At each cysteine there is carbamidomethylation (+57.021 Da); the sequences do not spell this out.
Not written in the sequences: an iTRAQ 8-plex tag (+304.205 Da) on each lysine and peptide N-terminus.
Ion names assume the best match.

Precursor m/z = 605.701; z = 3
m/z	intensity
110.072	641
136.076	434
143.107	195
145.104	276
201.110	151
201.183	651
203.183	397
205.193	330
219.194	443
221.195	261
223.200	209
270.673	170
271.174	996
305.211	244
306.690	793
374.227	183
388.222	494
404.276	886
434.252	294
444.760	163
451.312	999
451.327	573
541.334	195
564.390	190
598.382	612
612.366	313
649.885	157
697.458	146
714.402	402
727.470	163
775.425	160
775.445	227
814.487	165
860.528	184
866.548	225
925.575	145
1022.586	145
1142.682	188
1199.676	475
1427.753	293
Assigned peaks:
ion	m/z
y1 +K	451.31
y2 +L	564.39
y3 +Y	727.47
y4 +S	814.49
b1 +V	404.28
b2 +H	541.33
b2^2	271.17
b3 +A	612.37
b3^2	306.69
b4 +Y	775.45
b4^2	388.22
b5^2 +I	444.76
H immonium	110.07
Y immonium	136.08
whole tag	305.21
Suggested sequence: VHAYIISYLK
Conf.: 0.99
PTMs: only the fixed ones; Elemental formula: C73[13C]14H139N19[15N]2O20; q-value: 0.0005; From protein: EH domain containing 2 (EHD2, A0ABI8ACV1); Position in protein: 306-315; Organism: Felis catus; Neutral mass: 1814.081 Da

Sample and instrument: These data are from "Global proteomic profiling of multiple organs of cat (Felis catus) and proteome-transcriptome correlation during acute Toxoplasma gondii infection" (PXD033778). The sample material stems from Felis catus. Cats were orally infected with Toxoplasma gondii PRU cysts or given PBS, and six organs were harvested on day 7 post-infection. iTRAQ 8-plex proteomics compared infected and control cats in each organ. Recorded for this sample: time: 7 days post-infection. Cleaved with trypsin. Instrument: TripleTOF 5600.